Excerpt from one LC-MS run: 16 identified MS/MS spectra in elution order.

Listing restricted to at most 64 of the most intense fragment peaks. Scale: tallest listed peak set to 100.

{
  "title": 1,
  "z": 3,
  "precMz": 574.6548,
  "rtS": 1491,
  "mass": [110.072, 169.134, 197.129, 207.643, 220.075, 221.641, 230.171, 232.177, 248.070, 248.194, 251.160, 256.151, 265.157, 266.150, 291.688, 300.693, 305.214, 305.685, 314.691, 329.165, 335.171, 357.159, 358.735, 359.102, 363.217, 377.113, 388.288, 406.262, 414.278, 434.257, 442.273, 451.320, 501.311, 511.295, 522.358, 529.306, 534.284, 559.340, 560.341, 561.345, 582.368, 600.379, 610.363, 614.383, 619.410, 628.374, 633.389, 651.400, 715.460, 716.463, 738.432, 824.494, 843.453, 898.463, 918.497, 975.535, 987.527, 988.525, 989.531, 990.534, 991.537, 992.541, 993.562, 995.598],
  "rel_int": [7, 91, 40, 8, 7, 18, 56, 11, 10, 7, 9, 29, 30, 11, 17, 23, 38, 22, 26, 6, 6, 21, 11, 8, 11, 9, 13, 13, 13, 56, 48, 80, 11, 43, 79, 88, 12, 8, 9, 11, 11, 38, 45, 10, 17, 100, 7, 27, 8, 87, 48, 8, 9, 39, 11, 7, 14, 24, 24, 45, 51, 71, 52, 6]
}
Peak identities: [(451.320, "y1 +K[+304.2071]"), (522.358, "y2 +A"), (651.400, "y3 +E"), (738.432, "y4 +S"), (898.463, "y5 +C[+57.0215]"), (442.273, "b1 +[+304.2071]-H"), (221.641, "b1^2+"), (529.306, "b2 +S"), (265.157, "b2^2+"), (628.374, "b3 +V"), (314.691, "b3^2+"), (363.217, "b4^2+ +P"), (824.494, "b5 +V"), (633.389, "y3-18"), (511.295, "b2-18"), (256.151, "b2-18^2+"), (610.363, "b3-18"), (305.685, "b3-18^2+"), (414.278, "a1"), (501.311, "a2"), (600.379, "a3"), (169.134, "internal VP-28"), (197.129, "internal VP"), (220.075, "internal C[+57.0215]S-28"), (248.070, "internal C[+57.0215]S"), (357.159, "internal PVC[+57.0215]"), (359.102, "internal C[+57.0215]SE-18"), (377.113, "internal C[+57.0215]SE"), (110.072, "imm(H)"), (305.214, "cleaved tag")]
Possible peptides:
* [+304.2071]-HSVPVC[+57.0215]SEAK[+304.2071]	99%
Modifications: a TMTpro tag on the N-terminus, carbamidomethylation on C6 and a TMTpro tag on K10 | Bonds covered: 9 of 9

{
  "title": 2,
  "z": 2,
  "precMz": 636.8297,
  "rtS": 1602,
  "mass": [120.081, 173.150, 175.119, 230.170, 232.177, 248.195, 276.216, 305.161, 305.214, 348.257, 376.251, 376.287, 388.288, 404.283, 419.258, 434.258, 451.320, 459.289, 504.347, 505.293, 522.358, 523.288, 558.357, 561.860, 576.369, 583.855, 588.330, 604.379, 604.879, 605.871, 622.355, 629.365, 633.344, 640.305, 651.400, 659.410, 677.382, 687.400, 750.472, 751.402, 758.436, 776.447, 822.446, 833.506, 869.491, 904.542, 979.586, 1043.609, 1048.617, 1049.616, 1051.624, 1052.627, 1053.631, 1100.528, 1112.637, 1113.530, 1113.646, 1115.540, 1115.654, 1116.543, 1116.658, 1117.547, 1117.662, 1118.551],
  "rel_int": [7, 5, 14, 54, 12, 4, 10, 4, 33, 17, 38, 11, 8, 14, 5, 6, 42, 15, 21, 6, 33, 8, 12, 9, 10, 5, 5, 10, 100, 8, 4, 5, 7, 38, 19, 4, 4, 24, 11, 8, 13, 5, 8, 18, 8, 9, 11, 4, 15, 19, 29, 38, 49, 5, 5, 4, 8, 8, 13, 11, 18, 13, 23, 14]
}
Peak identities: [(175.119, "y1 +R"), (640.305, "y6"), (419.258, "b1 +[+304.2071]-N"), (633.344, "b3 +VD"), (305.161, "y2-17"), (120.081, "imm(F)"), (305.214, "cleaved tag")]
Possible peptides:
* [+304.2071]-NVDSGSSFR	90%
Modifications: a TMTpro tag on the N-terminus | Bonds covered: 3 of 8

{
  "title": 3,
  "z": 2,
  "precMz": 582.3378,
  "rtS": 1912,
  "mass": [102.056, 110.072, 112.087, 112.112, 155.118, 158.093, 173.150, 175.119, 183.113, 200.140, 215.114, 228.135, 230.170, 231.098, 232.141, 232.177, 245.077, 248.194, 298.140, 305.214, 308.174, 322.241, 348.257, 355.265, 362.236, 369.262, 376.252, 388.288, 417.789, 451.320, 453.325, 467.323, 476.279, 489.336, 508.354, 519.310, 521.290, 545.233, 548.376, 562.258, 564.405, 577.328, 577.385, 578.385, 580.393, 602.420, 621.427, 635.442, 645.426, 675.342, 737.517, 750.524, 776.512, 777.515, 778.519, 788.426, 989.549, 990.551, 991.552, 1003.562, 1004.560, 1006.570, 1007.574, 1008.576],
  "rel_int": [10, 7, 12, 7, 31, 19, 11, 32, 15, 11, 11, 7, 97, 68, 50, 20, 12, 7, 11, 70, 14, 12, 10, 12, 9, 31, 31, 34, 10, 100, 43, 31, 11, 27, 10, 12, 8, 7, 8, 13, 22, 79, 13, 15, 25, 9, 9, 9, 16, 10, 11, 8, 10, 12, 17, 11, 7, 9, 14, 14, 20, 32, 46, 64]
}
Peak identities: [(175.119, "y1 +R"), (232.141, "y2 +G"), (562.258, "y6"), (675.342, "y7 +I"), (788.426, "y8 +I"), (376.252, "b1 +[+304.2071]-A"), (489.336, "b2 +I"), (602.420, "b3 +I"), (158.093, "y1-17"), (215.114, "y2-17"), (545.233, "y6-17"), (348.257, "a1"), (102.056, "imm(E)"), (112.087, "imm(R-17)"), (305.214, "cleaved tag")]
Possible peptides:
* [+304.2071]-AIIGGSEGR	99%
Modifications: a TMTpro tag on the N-terminus | Bonds covered: 5 of 8

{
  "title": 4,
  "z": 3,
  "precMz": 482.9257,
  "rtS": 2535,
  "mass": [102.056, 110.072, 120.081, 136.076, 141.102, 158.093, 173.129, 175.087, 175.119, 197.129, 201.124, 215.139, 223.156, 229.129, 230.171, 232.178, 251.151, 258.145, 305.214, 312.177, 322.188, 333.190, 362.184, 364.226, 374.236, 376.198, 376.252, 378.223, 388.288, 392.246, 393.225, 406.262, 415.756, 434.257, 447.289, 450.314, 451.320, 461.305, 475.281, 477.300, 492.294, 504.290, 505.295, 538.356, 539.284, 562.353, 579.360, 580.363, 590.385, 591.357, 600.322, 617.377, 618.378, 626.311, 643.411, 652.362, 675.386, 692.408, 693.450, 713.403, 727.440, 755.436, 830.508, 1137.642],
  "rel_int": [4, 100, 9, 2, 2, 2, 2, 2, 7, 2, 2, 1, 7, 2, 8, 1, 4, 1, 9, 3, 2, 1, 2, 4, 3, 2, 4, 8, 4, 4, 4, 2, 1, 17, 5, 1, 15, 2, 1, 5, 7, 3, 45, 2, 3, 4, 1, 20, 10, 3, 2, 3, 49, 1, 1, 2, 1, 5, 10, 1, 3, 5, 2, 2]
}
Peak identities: [(175.119, "y1 +R"), (393.225, "y3 +FA"), (492.294, "y4 +V"), (591.357, "y5 +V"), (692.408, "y6 +T"), (392.246, "b1 +[+304.2071]-S"), (539.284, "b2 +M[+15.9949]"), (626.311, "b3 +S"), (158.093, "y1-17"), (229.129, "y2-17"), (376.198, "y3-17"), (675.386, "y6-17"), (475.281, "b2-64"), (102.056, "imm(E)"), (120.081, "imm(F)"), (305.214, "cleaved tag")]
Possible peptides:
* [+304.2071]-SM[+15.9949]SETVVFAR	90%
Modifications: a TMTpro tag on the N-terminus and oxidation on M2 | Bonds covered: 8 of 9
Probable co-eluting peptide: [+304.2071]-EALHIEK[+304.2071] (3+, m/z 483.30): y1 451.320, b2 505.295, y2 580.363, b3 618.378, y3 693.450, b4 755.436, y4 830.508

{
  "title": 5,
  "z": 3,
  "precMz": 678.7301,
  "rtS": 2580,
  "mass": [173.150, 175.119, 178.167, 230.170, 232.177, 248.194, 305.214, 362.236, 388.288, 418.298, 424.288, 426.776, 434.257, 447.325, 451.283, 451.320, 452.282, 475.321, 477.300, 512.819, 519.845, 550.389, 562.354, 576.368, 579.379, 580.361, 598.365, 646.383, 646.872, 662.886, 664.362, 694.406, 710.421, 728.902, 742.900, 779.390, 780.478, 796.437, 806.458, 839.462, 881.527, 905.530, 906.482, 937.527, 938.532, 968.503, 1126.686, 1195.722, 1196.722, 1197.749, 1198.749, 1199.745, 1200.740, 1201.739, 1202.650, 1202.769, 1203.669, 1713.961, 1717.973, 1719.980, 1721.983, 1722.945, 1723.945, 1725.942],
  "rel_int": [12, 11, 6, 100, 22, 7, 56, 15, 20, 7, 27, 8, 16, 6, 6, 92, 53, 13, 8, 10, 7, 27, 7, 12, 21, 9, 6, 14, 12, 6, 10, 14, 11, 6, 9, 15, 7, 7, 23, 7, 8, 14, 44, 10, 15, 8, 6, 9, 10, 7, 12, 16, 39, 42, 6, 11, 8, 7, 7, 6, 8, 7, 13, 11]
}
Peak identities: [(451.320, "y1 +K[+304.2071]"), (550.389, "y2 +V"), (710.421, "y3 +C[+57.0215]"), (839.462, "y4 +E"), (968.503, "y5 +E"), (434.257, "b1 +[+304.2071]-E"), (477.300, "b3^2+ +K[+304.2071]S"), (1195.722, "b5 +IE"), (598.365, "b5^2+"), (662.886, "b6^2+ +E"), (742.900, "b7^2+ +C[+57.0215]"), (305.214, "cleaved tag"), (1196.722, "b5 isotope")]
Possible peptides:
* [+304.2071]-EK[+304.2071]SIEEC[+57.0215]VK[+304.2071]	99%
Modifications: a TMTpro tag on the N-terminus, a TMTpro tag on K2, carbamidomethylation on C7 and a TMTpro tag on K9 | Bonds covered: 7 of 8

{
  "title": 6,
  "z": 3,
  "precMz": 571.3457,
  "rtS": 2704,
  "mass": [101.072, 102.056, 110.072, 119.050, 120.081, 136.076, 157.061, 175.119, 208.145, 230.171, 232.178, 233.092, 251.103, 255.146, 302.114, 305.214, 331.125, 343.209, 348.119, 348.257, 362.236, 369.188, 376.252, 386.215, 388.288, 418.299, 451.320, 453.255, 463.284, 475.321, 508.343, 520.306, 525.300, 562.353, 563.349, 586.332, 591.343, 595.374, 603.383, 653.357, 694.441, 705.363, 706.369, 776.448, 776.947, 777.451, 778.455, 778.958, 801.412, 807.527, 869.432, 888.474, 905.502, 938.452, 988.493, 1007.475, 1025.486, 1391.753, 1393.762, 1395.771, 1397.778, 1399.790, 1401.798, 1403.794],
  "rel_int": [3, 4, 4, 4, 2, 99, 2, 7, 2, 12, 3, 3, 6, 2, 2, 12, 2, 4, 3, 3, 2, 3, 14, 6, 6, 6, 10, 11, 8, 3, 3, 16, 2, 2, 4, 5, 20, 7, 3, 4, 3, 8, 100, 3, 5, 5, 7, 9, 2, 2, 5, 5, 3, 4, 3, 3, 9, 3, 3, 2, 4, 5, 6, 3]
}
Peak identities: [(451.320, "y1 +K[+304.2071]"), (508.343, "y2 +G"), (595.374, "y3 +S"), (694.441, "y4 +V"), (807.527, "y5 +I"), (905.502, "b5"), (453.255, "b5^2+"), (888.474, "b5-17"), (102.056, "imm(E)"), (305.214, "cleaved tag")]
Possible peptides:
* [+304.2071]-SIREDIVSGK[+304.2071]	90%
Modifications: a TMTpro tag on the N-terminus and a TMTpro tag on K10 | Bonds covered: 5 of 9 | Organism: Arabidopsis thaliana

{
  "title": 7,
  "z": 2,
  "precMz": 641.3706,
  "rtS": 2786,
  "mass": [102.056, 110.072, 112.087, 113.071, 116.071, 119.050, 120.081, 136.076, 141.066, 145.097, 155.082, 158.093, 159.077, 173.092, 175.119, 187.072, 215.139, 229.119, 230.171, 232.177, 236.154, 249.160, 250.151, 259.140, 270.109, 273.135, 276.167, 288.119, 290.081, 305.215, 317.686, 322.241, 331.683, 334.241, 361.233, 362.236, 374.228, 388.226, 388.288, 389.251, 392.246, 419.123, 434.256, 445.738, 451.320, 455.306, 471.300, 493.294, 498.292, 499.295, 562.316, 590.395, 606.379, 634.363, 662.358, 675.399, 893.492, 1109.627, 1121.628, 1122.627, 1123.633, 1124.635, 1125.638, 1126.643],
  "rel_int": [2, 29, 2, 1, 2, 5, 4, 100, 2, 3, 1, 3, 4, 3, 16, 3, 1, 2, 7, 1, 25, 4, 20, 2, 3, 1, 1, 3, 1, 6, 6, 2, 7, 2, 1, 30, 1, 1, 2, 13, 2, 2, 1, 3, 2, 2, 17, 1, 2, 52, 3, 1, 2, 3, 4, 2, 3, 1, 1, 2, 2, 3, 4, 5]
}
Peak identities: [(175.119, "y1 +R"), (276.167, "y2 +T"), (389.251, "y3 +L"), (392.246, "b1 +[+304.2071]-S"), (493.294, "b2 +T"), (606.379, "b3 +I"), (893.492, "b6 +TAD"), (158.093, "y1-17"), (259.140, "y2-17"), (112.087, "imm(R-17)"), (305.215, "cleaved tag")]
Possible peptides:
* [+304.2071]-STITADLTR	90%
Modifications: a TMTpro tag on the N-terminus | Bonds covered: 6 of 8

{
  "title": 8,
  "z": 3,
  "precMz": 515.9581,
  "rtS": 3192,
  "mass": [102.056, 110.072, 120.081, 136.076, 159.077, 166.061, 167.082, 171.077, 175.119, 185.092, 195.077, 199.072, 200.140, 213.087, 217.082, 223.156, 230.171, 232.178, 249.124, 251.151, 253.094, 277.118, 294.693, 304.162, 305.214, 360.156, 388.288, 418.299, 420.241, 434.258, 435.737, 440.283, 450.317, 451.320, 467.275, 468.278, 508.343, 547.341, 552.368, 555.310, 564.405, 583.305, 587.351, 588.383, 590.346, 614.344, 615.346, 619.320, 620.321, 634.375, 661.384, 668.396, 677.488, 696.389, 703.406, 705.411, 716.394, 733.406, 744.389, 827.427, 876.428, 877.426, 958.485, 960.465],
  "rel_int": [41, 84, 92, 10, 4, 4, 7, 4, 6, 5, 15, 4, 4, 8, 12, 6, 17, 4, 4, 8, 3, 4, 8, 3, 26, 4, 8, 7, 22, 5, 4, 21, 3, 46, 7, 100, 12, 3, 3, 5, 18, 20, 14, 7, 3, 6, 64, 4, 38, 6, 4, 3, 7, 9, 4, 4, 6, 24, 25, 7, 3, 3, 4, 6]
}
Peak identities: [(451.320, "y1 +K[+304.2071]"), (588.383, "y2 +H"), (294.693, "y2^2+"), (703.406, "y3 +D"), (420.241, "b1 +[+304.2071]-D"), (583.305, "b2 +Y"), (696.389, "b3 +I"), (958.485, "b5 +FD"), (555.310, "a2"), (668.396, "a3"), (110.072, "imm(H)"), (120.081, "imm(F)"), (136.076, "imm(Y)"), (305.214, "cleaved tag")]
Possible peptides:
* [+304.2071]-DYIFDHK[+304.2071]	99%
Modifications: a TMTpro tag on the N-terminus and a TMTpro tag on K7 | Bonds covered: 6 of 6 | Organism: Arabidopsis thaliana

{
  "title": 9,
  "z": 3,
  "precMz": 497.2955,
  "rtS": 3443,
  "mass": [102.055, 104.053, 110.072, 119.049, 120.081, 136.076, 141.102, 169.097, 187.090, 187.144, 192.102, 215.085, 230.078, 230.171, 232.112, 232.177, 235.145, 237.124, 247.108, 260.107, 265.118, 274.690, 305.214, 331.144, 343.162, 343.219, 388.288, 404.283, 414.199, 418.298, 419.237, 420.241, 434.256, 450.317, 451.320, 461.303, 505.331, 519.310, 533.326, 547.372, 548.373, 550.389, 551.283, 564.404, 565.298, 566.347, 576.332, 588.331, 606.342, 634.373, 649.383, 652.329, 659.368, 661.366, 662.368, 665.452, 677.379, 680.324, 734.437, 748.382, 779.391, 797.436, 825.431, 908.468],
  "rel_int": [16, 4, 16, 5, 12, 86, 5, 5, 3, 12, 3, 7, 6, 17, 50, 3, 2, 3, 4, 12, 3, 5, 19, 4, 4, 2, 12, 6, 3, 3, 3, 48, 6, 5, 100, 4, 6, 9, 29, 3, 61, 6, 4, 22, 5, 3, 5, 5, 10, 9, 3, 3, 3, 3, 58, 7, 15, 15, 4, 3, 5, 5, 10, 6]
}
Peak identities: [(451.320, "y1 +K[+304.2071]"), (564.404, "y2 +I"), (665.452, "y3 +T"), (420.241, "b1 +[+304.2071]-D"), (533.326, "b2 +I"), (662.368, "b3 +E"), (825.431, "b4 +Y"), (547.372, "y2-17"), (908.468, "b5-18"), (505.331, "a2"), (634.373, "a3"), (797.436, "a4"), (237.124, "internal YT-28"), (247.108, "internal YT-18"), (265.118, "internal YT"), (102.055, "imm(E)"), (136.076, "imm(Y)"), (305.214, "cleaved tag")]
Possible peptides:
* [+304.2071]-DIEYTIK[+304.2071]	99%
Modifications: a TMTpro tag on the N-terminus and a TMTpro tag on K7 | Bonds covered: 6 of 6

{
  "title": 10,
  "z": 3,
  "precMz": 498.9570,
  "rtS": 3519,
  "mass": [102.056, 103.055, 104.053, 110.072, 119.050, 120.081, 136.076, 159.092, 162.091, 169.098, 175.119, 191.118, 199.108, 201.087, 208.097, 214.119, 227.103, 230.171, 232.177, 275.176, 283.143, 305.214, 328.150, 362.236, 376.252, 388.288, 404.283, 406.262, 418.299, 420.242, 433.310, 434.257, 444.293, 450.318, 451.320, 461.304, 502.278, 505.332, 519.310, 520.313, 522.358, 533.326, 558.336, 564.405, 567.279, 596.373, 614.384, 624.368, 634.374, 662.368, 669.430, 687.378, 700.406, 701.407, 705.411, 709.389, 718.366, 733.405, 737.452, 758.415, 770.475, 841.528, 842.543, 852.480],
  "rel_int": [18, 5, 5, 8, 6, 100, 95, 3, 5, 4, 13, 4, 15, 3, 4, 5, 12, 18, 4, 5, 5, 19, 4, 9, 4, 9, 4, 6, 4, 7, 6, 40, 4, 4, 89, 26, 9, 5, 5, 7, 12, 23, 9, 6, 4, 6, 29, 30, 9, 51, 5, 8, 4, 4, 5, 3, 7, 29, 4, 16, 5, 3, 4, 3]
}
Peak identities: [(175.119, "y1 +R"), (444.293, "y4 +GLV"), (558.336, "y5 +N"), (687.378, "y6 +E"), (758.415, "y7 +A"), (362.236, "b1 +[+304.2071]-G"), (461.304, "b2 +V"), (624.368, "b3 +Y"), (737.452, "b4 +I"), (433.310, "a2"), (596.373, "a3"), (102.056, "imm(E)"), (136.076, "imm(Y)"), (305.214, "cleaved tag")]
Possible peptides:
* [+304.2071]-GVYIAENGLVR	95%
Modifications: a TMTpro tag on the N-terminus | Bonds covered: 8 of 10

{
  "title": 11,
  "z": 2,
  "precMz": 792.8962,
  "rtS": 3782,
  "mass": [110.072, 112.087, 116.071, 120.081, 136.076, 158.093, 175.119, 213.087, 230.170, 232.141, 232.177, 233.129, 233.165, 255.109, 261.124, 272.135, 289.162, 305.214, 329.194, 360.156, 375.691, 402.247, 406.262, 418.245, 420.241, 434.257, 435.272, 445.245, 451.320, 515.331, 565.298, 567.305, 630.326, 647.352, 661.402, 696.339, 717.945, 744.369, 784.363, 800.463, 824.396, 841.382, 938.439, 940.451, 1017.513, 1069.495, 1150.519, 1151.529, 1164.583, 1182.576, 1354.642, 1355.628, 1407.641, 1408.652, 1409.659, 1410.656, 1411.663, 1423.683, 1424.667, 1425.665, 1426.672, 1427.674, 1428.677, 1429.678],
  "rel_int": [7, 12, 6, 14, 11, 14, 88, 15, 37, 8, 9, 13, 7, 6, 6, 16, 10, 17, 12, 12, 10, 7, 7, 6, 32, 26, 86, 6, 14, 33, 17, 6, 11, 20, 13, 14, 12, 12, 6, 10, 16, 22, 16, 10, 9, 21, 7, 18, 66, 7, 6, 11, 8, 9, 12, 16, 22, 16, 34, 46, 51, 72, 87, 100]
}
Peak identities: [(175.119, "y1 +R"), (435.272, "y3 +FL"), (647.352, "y5 +PD"), (1151.529, "y9"), (434.257, "b1 +[+304.2071]-E"), (565.298, "b2 +M"), (696.339, "b3 +M"), (824.396, "b4 +Q"), (938.439, "b5 +N"), (1150.519, "b7 +PD"), (158.093, "y1-17"), (418.245, "y3-17"), (630.326, "y5-17"), (744.369, "y6-17"), (406.262, "a1"), (360.156, "internal PDF"), (112.087, "imm(R-17)"), (120.081, "imm(F)"), (305.214, "cleaved tag")]
Possible peptides:
* [+304.2071]-EMMQNPDFLR	99%
Modifications: a TMTpro tag on the N-terminus | Bonds covered: 7 of 9
Probable co-eluting peptide: [+304.2071]-DFGC[+57.0215]GVELINR (2+, m/z 792.41): y2 289.162, y3 402.247, y4 515.331, b4 784.363, y7 800.463, b5 841.382, b6 940.451, y9 1017.513, b7 1069.495, y10 1164.583, b8 1182.576

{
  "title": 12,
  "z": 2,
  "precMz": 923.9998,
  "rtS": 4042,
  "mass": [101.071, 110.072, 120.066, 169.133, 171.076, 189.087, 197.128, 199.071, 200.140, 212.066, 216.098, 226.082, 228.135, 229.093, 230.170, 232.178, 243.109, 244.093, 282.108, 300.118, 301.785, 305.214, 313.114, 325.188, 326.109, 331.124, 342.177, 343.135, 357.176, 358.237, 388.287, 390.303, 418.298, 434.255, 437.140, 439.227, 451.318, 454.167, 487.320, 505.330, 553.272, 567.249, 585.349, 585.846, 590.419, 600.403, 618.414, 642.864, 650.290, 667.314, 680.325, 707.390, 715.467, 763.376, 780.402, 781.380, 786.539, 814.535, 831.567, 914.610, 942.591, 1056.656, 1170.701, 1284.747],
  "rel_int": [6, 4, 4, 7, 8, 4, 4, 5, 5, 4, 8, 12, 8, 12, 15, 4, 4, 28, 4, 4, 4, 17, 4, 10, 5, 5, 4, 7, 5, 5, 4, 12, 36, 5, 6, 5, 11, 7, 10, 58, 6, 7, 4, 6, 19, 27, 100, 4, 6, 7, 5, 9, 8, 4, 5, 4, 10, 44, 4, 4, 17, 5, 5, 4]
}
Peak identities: [(120.066, "y1 +T"), (418.298, "b1 +[+304.2071]-L"), (505.330, "b2 +S"), (618.414, "b3 +L"), (715.467, "b4 +P"), (814.535, "b5 +V"), (942.591, "b6 +Q"), (189.087, "y2-18"), (487.320, "b2-18"), (600.403, "b3-18"), (390.303, "a1"), (590.419, "a3"), (786.539, "a5"), (169.133, "internal PV-28"), (197.128, "internal PV"), (200.140, "internal VQ-28"), (216.098, "internal NE-28"), (226.082, "internal NE-18"), (228.135, "internal VQ"), (229.093, "internal NN"), (243.109, "internal QN"), (244.093, "internal NE"), (313.114, "internal NES-18"), (325.188, "internal PVQ"), (331.124, "internal NES"), (342.177, "internal VQN"), (343.135, "internal NNN"), (357.176, "internal INE"), (439.227, "internal PVQN"), (553.272, "internal PVQNN"), (667.314, "internal PVQNNN"), (101.071, "imm(Q)"), (305.214, "cleaved tag")]
Possible peptides:
* [+304.2071]-LSLPVQNNNINEST	99%
Modifications: a TMTpro tag on the N-terminus | Bonds covered: 7 of 13

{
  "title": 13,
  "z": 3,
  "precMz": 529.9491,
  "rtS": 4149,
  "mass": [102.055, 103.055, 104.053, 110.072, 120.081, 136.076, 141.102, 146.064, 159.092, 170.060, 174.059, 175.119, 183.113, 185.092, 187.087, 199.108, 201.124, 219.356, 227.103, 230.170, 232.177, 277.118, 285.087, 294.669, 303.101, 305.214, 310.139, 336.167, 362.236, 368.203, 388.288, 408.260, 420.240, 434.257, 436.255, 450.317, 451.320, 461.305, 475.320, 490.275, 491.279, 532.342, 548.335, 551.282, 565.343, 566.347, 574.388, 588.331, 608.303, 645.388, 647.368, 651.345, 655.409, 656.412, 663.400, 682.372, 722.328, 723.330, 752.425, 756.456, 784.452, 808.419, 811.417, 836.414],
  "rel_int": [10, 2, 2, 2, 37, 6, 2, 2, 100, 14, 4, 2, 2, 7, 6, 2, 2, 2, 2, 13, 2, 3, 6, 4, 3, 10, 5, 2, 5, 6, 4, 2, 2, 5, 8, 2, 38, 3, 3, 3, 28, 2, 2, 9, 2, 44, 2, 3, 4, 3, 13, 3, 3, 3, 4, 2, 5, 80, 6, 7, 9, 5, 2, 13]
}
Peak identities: [(451.320, "y1 +K[+304.2071]"), (566.347, "y2 +D"), (752.425, "y3 +W"), (436.255, "b1 +[+304.2071]-M"), (551.282, "b2 +D"), (608.303, "b3 +G"), (723.330, "b4 +D"), (836.414, "b5 +L"), (548.335, "y2-18"), (368.203, "y3-17^2+"), (408.260, "a1"), (808.419, "a5"), (104.053, "imm(M)"), (159.092, "imm(W)"), (305.214, "cleaved tag")]
Possible peptides:
* [+304.2071]-MDGDLWDK[+304.2071]	99%
Modifications: a TMTpro tag on the N-terminus and a TMTpro tag on K8 | Bonds covered: 7 of 7 | Organism: Arabidopsis thaliana

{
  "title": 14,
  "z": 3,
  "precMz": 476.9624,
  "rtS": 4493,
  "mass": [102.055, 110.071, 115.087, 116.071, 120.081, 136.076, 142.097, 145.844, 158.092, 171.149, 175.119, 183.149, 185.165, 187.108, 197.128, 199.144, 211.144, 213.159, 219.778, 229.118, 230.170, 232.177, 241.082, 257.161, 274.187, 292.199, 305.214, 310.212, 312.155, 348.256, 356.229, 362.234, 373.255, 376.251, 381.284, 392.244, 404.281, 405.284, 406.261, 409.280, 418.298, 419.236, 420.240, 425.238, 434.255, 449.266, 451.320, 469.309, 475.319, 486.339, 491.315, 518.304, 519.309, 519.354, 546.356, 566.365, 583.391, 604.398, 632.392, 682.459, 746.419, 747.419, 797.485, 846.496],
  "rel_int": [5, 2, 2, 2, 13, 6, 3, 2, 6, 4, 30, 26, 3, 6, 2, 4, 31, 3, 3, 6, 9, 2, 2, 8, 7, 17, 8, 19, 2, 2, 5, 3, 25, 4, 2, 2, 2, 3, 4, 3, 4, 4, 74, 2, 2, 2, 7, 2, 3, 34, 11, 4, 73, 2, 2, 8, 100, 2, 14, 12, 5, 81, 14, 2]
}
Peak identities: [(175.119, "y1 +R"), (274.187, "y2 +V"), (373.255, "y3 +V"), (486.339, "y4 +L"), (583.391, "y5 +P"), (292.199, "y5^2+"), (682.459, "y6 +V"), (797.485, "y7 +D"), (420.240, "b1 +[+304.2071]-D"), (519.309, "b2 +V"), (632.392, "b3 +I"), (747.419, "b4 +D"), (158.092, "y1-17"), (257.161, "y2-17"), (356.229, "y3-17"), (469.309, "y4-17"), (566.365, "y5-17"), (392.244, "a1"), (491.315, "a2"), (604.398, "a3"), (171.149, "internal VV-28"), (183.149, "internal PL-28"), (185.165, "internal VI-28"), (197.128, "internal VP"), (199.144, "internal VV"), (211.144, "internal PL"), (213.159, "internal VI"), (229.118, "internal ID"), (310.212, "internal VPL"), (312.155, "internal DVP"), (409.280, "internal VPLV"), (425.238, "internal IDVP"), (305.214, "cleaved tag")]
Possible peptides:
* [+304.2071]-DVIDVPLVVR	99%
Modifications: a TMTpro tag on the N-terminus | Bonds covered: 9 of 9

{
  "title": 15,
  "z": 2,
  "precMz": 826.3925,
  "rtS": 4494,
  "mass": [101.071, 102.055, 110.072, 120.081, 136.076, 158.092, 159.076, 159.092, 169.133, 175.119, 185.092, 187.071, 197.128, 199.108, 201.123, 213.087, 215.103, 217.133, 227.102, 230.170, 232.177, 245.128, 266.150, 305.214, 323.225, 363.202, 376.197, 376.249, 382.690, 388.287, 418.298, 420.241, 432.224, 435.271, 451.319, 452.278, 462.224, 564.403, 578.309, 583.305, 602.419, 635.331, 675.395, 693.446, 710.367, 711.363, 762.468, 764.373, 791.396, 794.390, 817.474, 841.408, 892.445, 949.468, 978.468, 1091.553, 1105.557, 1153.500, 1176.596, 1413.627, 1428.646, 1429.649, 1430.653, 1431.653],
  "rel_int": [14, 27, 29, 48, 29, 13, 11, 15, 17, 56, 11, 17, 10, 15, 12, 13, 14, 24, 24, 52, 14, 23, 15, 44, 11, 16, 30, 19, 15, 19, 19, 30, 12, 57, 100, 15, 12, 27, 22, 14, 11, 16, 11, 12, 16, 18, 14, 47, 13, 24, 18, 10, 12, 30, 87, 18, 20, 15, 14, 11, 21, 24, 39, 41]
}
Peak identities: [(175.119, "y1 +R"), (435.271, "y3 +LF"), (452.278, "b1 +[+304.2071]-F"), (710.367, "b3 +EE"), (841.408, "b4 +M"), (158.092, "y1-17"), (794.390, "prec-64^2+"), (102.055, "imm(E)"), (120.081, "imm(F)"), (305.214, "cleaved tag")]
Possible peptides:
* [+304.2071]-FEEMNM[+15.9949]DLFR	85%
Modifications: a TMTpro tag on the N-terminus and oxidation on M6 | Bonds covered: 5 of 9

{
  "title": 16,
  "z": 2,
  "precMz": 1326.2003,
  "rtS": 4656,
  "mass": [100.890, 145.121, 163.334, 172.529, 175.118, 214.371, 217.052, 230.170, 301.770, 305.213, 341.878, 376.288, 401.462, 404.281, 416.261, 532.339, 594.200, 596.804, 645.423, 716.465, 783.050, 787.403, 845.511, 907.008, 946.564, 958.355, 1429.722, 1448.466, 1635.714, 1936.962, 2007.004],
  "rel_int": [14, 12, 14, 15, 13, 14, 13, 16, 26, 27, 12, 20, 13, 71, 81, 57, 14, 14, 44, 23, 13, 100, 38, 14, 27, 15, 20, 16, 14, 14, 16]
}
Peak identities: [(175.118, "y1 +R"), (416.261, "y4 +AIG"), (787.403, "y8"), (404.281, "b1 +[+304.2071]-V"), (532.339, "b2 +Q"), (645.423, "b3 +L"), (716.465, "b4 +A"), (845.511, "b5 +E"), (376.288, "a1"), (305.213, "cleaved tag")]
Possible peptides:
* [+304.2071]-VQLAETYLSQAALGDANADAIGR	90%
Modifications: a TMTpro tag on the N-terminus | Bonds covered: 8 of 22

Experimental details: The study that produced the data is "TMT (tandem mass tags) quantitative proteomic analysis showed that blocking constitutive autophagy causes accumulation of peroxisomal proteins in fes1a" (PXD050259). The sample under study is from Arabidopsis thaliana. Sample details: material: seedlings; medium: MS solid medium. Proteolysis: trypsin. Tandem mass spectra were obtained on Q Exactive HF by means of HCD fragmentation.